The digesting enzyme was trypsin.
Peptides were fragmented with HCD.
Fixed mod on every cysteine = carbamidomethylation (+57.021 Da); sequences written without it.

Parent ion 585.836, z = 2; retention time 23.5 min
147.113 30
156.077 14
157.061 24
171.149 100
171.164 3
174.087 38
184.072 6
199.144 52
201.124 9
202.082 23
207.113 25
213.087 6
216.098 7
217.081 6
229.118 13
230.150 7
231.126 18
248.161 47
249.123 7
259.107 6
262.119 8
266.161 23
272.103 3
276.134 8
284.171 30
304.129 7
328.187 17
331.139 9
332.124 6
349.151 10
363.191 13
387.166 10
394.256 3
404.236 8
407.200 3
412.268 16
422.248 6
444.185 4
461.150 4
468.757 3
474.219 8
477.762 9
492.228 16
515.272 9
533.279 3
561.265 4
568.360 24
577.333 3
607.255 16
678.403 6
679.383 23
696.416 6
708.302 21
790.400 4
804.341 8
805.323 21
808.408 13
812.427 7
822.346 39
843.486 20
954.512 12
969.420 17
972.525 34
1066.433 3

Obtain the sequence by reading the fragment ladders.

Precursor m/z 585.836 at 2+ works out to 1169.657 Da neutral mass.

y series, C-terminal end first, starting from the mass of water plus a proton (19.018):
y1 147.113: +128.095 = K
y2 284.171: +137.058 = H
y3 412.268: +128.097 = K
y(n) 568.360: +156.092 = a mass that would fit R, or G + V
y(n) 696.416: +128.056 = Q
y(n) 843.486: +147.070 = F
y(n) 972.525: +129.039 = E
Between the last y ion and the whole peptide (MH+): 198.14 = tentatively V + V

We read the b series from the N-terminus, starting from a proton (1.007):
b2 199.144: +198.137 = tentatively V + V
b3 328.187: +129.043 = E

Combined: <198.137>EFQ<156.092>KHK. These steps give only the mass of each gap.

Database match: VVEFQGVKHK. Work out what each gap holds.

VV weighs 198.137, for the gap of 198.137.
GV weighs 156.090, for the gap of 156.092.
Peptide mass: 1169.656 Da (calculated).

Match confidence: 99%
Identified fragments: 171.149 -> a(2), 199.144 -> b(2), 972.525 -> y(8), 147.113 -> y(1), 284.171 -> y(2), 568.360 -> y(5), 266.161 -> y(2)-H2O, 843.486 -> y(7), 328.187 -> b(3), 412.268 -> y(3), 954.512 -> y(8)-H2O, 477.762 -> y(8)-H2O++, 696.416 -> y(6), 422.248 -> y(7)++, 394.256 -> y(3)-H2O